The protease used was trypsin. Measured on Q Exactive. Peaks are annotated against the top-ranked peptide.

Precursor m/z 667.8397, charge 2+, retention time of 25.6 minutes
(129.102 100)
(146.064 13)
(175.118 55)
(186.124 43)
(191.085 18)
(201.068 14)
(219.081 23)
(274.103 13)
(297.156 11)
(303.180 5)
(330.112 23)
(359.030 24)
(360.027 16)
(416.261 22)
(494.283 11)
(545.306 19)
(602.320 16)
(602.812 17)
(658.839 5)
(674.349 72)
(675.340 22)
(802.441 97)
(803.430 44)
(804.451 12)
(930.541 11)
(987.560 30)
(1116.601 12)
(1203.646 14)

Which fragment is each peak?
175.12: y1, 303.18: y2, 416.26: y3, 545.31: y4, 674.35: y5, 802.44: y6, 930.54: y7, 987.56: y8, 494.28: y8++, 1116.60: y9, 1203.65: y10, 602.32: y10++, 219.08: b2, 201.07: b2-H2O, 330.11: b3-H2O, 191.09: a2, 658.84: precursor-H2O++, 186.12: GK internal, 274.10: SEG internal

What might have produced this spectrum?
MSEGKKEELQR
Certainty: confident, 99%

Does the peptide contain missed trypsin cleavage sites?
The sequence shows 2: after K5 and K6.

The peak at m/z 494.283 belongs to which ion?
Ion: y8++. m/z: 494.283. Corresponds to the last 8 residues (GKKEELQR), charge 2+.

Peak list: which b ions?
b2.

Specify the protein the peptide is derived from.
Endoplasmic reticulum resident protein 29 (Erp29, P52555), residues 232 to 242.